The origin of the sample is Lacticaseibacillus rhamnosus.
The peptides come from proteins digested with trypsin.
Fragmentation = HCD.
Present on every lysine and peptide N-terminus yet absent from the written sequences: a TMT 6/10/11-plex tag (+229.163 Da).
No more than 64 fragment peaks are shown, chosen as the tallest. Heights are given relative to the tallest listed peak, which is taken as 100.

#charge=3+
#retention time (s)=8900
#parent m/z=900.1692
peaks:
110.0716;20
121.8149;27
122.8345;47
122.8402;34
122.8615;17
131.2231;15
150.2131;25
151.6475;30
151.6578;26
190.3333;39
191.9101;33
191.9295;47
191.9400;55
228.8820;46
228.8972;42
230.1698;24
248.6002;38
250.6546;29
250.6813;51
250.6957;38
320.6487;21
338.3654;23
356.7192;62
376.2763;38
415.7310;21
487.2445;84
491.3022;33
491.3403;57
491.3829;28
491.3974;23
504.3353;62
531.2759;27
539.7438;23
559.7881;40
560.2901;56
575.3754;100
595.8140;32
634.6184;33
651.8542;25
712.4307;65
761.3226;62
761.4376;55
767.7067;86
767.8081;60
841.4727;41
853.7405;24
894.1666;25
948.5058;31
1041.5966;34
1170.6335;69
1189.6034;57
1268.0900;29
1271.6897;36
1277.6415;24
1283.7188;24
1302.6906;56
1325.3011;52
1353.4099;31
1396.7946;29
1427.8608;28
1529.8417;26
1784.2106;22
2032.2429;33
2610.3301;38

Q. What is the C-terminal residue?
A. The residue is lysine (K).

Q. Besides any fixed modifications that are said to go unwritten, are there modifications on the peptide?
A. Yes, modified as follows: deamidation on N1.

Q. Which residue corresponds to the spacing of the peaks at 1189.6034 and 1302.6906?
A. Taking the difference yields 113.0872, in agreement with leucine or isoleucine (L/I), residue mass 113.0841.

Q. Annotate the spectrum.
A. y1 = 376.2763, y2 = 504.3353, y3 = 575.3754, y4 = 712.4307, y4^2+ = 356.7192, y5 = 841.4727, y7 = 1041.5966, y8 = 1170.6335, y9 = 1283.7188, y10 = 1396.7946, b5 = 761.4376, b11 = 1189.6034, b12 = 1302.6906, b3-18 = 531.2759, precursor-18^3+ = 894.1666, Imm-H = 110.0716, tag ion = 230.1698

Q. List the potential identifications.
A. N(+0.98)GFVLGEGGGALILESLEHAQK
Est. probability: 0.85
Alternative assignments: nothing close

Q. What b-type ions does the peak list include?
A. b5, b11 and b12.

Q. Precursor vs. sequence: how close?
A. The theoretical m/z is 900.1654, which gives an error of +4.2 ppm.

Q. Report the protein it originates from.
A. 3-oxoacyl-[acyl-carrier-protein] synthase 2 (fabF, A0AAP8LVY8), residues 231 to 252; number of other genes with the same peptide: 1.

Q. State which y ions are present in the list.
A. y1, y2, y3, y4, y5, y7, y8, y9 and y10.